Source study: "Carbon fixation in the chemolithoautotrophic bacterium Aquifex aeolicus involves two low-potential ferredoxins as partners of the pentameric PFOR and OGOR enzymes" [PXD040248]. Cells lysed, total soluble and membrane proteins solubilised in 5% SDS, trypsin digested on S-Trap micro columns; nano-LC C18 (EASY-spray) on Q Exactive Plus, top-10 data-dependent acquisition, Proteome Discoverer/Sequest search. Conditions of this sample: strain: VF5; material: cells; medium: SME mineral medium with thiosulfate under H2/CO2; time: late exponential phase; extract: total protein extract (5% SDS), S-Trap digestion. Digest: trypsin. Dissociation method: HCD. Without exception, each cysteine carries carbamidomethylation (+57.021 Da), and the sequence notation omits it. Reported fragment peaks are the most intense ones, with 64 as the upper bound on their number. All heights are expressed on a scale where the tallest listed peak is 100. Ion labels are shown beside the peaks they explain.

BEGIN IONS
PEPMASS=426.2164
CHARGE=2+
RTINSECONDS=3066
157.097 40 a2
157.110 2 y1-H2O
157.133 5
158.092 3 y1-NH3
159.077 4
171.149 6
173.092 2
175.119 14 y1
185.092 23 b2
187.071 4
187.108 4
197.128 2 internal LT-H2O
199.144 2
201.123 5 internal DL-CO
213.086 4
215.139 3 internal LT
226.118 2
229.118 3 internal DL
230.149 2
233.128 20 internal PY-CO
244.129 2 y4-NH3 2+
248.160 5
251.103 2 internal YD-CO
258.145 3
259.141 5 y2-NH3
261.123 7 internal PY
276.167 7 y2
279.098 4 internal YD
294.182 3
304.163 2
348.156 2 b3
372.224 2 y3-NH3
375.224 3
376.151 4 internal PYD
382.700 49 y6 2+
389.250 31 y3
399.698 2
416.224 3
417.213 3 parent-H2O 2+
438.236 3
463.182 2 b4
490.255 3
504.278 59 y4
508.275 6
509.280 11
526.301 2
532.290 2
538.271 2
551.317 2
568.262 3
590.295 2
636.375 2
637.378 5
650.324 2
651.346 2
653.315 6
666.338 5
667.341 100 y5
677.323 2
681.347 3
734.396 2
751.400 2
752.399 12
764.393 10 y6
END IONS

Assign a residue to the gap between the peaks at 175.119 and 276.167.
gap=101.048; residue=threonine (T); residue mass=101.048

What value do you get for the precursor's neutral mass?
That works out to 850.418 Da: (m/z − 1.00728) × 2.

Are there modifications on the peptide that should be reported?
No modification to report.

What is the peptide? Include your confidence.
SPYDLTR, confident

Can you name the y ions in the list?
y1, y2, y3, y4, y5 and y6.